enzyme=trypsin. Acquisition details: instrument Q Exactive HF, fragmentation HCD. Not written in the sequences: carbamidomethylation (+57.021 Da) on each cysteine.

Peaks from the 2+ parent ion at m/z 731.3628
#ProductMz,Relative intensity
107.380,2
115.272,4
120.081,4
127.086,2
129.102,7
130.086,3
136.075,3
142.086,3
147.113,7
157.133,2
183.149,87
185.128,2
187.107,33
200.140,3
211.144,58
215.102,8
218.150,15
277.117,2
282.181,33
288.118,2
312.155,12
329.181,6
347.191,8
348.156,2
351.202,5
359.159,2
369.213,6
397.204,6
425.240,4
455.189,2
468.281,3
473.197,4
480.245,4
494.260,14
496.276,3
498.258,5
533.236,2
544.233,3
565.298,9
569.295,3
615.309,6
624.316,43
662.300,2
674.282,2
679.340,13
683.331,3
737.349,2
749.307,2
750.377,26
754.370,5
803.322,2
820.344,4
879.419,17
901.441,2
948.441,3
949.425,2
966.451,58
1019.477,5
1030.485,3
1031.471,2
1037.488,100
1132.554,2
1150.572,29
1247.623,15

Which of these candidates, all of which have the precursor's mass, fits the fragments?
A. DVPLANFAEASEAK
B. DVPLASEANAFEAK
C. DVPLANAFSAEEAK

B, peptide DVPLASEANAFEAK. Tally of matched b and y ions: 12 for A, 17 for B and 12 for C.

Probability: 99%
What each peak is:
imm(F): 120.081
y_1-H2O: 129.102
y_1-NH3: 130.086
y_1: 147.113
LA-CO internal: 157.133
PL-CO internal: 183.149
LA internal: 185.128
a_2: 187.107
y_2-H2O: 200.140
PL internal: 211.144
b_2: 215.102
y_2: 218.150
FE internal: 277.117
PLA internal: 282.181
ASE internal: 288.118
b_3: 312.155
y_3-H2O: 329.181
y_3: 347.191
AFE internal: 348.156
PLAS internal: 369.213
b_4: 425.240
a_5: 468.281
y_4: 494.260
b_5: 496.276
PLASE internal: 498.258
y_5: 565.298
PLASEA internal: 569.295
y_12-H2O^2: 615.309
y_12^2: 624.316
y_6: 679.340
y_7: 750.377
y_8: 879.419
y_9-H2O: 948.441
y_9-NH3: 949.425
y_9: 966.451
y_10-H2O: 1019.477
y_10: 1037.488
y_11-H2O: 1132.554
y_11: 1150.572
y_12: 1247.623